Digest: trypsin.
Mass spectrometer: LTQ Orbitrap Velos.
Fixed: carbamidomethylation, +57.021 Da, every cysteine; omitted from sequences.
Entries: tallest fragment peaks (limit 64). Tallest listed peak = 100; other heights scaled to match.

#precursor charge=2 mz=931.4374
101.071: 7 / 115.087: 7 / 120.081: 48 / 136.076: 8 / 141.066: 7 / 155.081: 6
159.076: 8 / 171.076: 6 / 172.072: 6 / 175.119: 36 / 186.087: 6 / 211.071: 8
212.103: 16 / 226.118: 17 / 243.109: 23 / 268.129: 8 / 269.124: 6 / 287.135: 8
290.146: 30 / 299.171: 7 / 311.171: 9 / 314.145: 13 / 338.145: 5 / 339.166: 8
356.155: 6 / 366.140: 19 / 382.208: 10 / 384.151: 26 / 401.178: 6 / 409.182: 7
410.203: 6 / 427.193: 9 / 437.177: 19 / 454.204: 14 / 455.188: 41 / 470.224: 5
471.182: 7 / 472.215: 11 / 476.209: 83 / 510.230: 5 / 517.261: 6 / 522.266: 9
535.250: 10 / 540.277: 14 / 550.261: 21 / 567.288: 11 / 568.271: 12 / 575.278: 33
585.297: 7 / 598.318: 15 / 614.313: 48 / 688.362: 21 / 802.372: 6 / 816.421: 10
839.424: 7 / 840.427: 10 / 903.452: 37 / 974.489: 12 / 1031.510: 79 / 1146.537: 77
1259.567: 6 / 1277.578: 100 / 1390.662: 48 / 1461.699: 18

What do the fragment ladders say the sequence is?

With m/z 931.4374 and charge 2+, the precursor has a neutral mass of 1860.860 Da.

y series, reading in from the C-terminus, initial value water plus a proton (19.018):
y1 175.119: +156.101 = R
y2 290.146: +115.027 = tentatively D
y ion 476.209: +186.063 = a mass that would fit W, or A + D, or E + G
y ion 575.278: +99.069 = V
y ion 688.362: +113.084 = L/I
y ion 816.421: +128.059 = Q
y ion 903.452: +87.031 = S
y ion 974.489: +71.037 = A
y ion 1031.510: +57.021 = G
y ion 1146.537: +115.027 = D
y ion 1277.578: +131.041 = M
y ion 1390.662: +113.084 = L/I
y ion 1461.699: +71.037 = A
Spacing between the final y ion and MH+: 400.17 = an unread stretch

b series from the N-terminal end, starting value H+ (1.007):
b2 159.076: +158.069 = a mass that would fit A + S, or G + T
b ion 287.135: +128.059 = a mass that would fit Q, or A + G
b ion 401.178: +114.043 = N
b ion 472.215: +71.037 = A
b ion 585.297: +113.082 = L/I

Result: {158.069}{128.059}NALMDGASQLV{186.063}{115.027}R, incomplete where a mass is shown. Each L may be isoleucine.

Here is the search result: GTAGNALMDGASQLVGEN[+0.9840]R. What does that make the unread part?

The gap of 158.069 is GT, calculated 158.069.
The gap of 128.059 is AG, calculated 128.059.
The gap of 186.063 is GE, calculated 186.064.
The gap of 115.027 is N[+0.9840], calculated 115.027.
The peptide's calculated mass is 1860.864 Da.

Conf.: 99%
Interpreted peaks: {"Q immonium": 101.071, "b2-H2O": 141.066, "b2": 159.076, "internal GN": 172.072, "y1": 175.119, "internal NA": 186.087, "b3-H2O": 212.103, "internal AGN": 243.109, "b4-H2O": 269.124, "b4": 287.135, "y2": 290.146, "internal NAL": 299.171, "internal AGNA": 314.145, "b5-NH3": 384.151, "b5": 401.178, "b6-H2O": 454.204, "b6-NH3": 455.188, "b6": 472.215, "y4": 476.209, "b7-H2O": 567.288, "b7-NH3": 568.271, "y5": 575.278, "b7": 585.297, "y6": 688.362, "y7": 816.421, "y8": 903.452, "y9": 974.489, "y10": 1031.510, "y11": 1146.537, "y12-H2O": 1259.567, "y12": 1277.578, "y13": 1390.662, "y14": 1461.699}